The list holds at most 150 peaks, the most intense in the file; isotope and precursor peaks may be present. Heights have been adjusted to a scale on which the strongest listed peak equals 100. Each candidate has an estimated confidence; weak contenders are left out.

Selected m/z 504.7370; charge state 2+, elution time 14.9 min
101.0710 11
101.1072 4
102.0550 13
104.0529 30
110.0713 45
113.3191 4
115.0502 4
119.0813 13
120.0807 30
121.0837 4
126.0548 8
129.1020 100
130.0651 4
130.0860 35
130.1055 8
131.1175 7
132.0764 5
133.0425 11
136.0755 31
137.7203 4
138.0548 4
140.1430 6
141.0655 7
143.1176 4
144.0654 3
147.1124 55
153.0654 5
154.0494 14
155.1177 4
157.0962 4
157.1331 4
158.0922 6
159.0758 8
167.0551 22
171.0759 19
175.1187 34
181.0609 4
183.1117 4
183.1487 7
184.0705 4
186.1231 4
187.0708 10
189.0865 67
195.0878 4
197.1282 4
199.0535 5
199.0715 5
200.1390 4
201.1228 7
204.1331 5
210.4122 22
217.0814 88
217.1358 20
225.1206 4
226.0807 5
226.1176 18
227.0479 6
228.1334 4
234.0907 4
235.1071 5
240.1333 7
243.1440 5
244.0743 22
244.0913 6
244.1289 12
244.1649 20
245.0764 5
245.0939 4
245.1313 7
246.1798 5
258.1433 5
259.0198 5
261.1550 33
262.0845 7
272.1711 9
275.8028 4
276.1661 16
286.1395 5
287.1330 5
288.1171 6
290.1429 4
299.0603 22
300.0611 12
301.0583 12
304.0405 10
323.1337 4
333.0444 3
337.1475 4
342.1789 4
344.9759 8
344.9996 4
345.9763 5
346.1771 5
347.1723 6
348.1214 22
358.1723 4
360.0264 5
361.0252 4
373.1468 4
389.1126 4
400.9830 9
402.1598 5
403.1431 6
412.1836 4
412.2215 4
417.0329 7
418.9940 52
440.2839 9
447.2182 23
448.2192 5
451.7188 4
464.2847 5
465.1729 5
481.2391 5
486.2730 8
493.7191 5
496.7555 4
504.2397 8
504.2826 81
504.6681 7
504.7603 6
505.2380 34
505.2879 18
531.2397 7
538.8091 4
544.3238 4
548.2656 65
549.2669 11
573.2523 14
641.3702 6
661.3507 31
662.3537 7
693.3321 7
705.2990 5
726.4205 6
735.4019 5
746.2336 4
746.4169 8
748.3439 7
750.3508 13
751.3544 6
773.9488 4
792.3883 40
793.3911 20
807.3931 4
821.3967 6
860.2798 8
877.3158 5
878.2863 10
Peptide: SEMITGENK
Reliability: near certain
Formula: C40H69N11O17S; Calculated mass: 1007.4594 Da; Error: +0.1 ppm; Bond coverage: 6 of 8; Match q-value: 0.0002; Protein: Transcriptional activator protein Pur-beta-like isoform X1 (LOC116306205, A0A6P8IY80); Protein positions: 108-116; Observed mass: 1007.459 Da
Labelled peaks: 101.1072 = K immonium, 102.0550 = E immonium, 104.0529 = M immonium, 129.1020 = y1-H2O+, 130.0860 = y1-NH3+, 130.1055 = y1-H2O+ M+1, 147.1124 = y1+, 189.0865 = a2+, 199.0715 = b2-H2O+, 217.0814 = b2+, 243.1440 = y2-H2O+, 244.1289 = y2-NH3+, 261.1550 = y2+, 288.1171 = int(TGE), 346.1771 = int(MIT), 348.1214 = b3+, 402.1598 = int(TGEN), 447.2182 = y4+, 448.2192 = y4+ M+1, 531.2397 = y5-NH3+, 548.2656 = y5+, 549.2669 = y5+ M+1, 661.3507 = y6+, 662.3537 = y6+ M+1, 792.3883 = y7+, 793.3911 = y7+ M+1

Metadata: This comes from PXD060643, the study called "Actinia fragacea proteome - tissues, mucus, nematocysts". Taxonomy: Actinia fragacea. Sample conditions: material: nematocysts; extract: SDT buffer protein extract, trypsin digest. Proteolytic enzyme: trypsin. Mass spectrometer used: Q Exactive HF.